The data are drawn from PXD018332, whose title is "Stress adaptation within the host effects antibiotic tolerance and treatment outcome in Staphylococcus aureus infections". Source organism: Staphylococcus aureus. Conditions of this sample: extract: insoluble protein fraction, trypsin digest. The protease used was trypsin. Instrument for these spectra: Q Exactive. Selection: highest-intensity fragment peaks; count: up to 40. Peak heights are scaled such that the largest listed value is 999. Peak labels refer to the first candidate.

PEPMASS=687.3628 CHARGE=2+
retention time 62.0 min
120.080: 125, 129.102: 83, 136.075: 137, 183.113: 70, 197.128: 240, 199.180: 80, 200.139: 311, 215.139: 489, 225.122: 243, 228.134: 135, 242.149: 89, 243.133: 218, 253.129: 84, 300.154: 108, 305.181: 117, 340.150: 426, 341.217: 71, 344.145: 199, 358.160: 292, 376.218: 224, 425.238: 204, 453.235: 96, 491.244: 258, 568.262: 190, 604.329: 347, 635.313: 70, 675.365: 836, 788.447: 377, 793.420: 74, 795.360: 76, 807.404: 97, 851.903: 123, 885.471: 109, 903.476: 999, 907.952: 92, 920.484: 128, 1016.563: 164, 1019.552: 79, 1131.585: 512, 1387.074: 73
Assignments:
129.102,y_1-H2O+
215.139,a_2+
225.122,b_2-H2O+
243.133,b_2+
300.154,internal DIA
305.181,y_3+
340.150,b_3-H2O+
344.145,internal DID
358.160,b_3+
376.218,y_4+
453.235,b_4-H2O+
491.244,y_5+
568.262,b_5-H2O+
604.329,y_6+
675.365,y_7+
788.447,y_8+
885.471,y_9-H2O+
903.476,y_9+
1016.563,y_10+
1131.585,y_11+
Candidate sequences:
1. ELDIDIAIDATGK - 0.99
PTMs: none
Elemental formula: C59H100N14O23
Explained intensity: 73%
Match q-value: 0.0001
From protein: Glyceraldehyde-3-phosphate dehydrogenase 2 (gapA2, P64180)
Species: Staphylococcus aureus
Neutral mass: 1372.711 Da